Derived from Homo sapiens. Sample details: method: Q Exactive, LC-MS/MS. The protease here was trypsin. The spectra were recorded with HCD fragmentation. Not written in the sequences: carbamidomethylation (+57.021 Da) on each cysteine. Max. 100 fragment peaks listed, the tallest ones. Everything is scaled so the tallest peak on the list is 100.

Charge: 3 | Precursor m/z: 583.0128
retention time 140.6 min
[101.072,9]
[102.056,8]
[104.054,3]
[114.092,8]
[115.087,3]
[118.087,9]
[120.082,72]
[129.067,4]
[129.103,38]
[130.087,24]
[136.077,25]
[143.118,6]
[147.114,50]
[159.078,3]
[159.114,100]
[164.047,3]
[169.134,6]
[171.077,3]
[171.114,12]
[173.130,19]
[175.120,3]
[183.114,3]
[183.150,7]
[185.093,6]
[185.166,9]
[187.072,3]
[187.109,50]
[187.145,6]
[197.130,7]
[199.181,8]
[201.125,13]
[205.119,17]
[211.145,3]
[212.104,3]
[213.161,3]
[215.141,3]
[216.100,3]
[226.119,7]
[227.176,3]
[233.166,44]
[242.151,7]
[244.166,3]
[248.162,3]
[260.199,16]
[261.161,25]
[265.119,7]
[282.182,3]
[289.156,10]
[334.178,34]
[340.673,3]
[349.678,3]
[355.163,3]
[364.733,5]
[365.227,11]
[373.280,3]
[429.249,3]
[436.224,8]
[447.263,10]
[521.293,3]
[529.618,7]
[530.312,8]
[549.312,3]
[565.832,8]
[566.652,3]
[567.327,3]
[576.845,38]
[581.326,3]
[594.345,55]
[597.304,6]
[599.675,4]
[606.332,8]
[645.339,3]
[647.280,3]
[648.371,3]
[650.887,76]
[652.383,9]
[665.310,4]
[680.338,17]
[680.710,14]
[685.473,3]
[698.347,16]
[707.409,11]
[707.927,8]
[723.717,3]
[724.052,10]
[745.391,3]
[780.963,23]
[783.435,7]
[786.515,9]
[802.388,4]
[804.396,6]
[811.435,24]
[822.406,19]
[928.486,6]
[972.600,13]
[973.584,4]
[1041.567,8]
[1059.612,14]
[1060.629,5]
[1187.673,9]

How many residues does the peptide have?
17 residues long.

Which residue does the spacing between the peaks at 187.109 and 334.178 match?
Spacing 147.069 -> phenylalanine (F), residue mass 147.068.

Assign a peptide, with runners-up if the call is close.
SVFILGASGETGRVLLK
Posterior probability: 0.99

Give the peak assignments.
- 101.072: int(GA-CO)
- 102.056: imm. E
- 120.082: imm. F
- 129.067: int(GA)
- 129.103: y1-H2O
- 130.087: y1-NH3
- 143.118: int(LG-CO)
- 147.114: y1
- 159.078: int(AS)
- 159.114: a2
- 171.114: int(LG)
- 185.166: int(VL-CO)
- 187.072: int(GE)
- 187.109: b2
- 187.145: y3++
- 199.181: int(IL-CO)
- 213.161: int(VL)
- 216.100: int(GAS)
- 227.176: int(IL)
- 233.166: int(FI-CO)
- 242.151: int(LGA)
- 260.199: y2
- 261.161: int(FI)
- 334.178: b3
- 373.280: y3
- 429.249: b4-H2O
- 447.263: b4
- 530.312: y10++
- 565.832: y11++
- 594.345: y12++
- 650.887: y13++
- 685.473: y6
- 780.963: y15++
- 786.515: y7
- 972.600: y9
- 1059.612: y10
- 1187.673: y12

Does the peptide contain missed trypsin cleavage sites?
1; cleavage was missed after R13.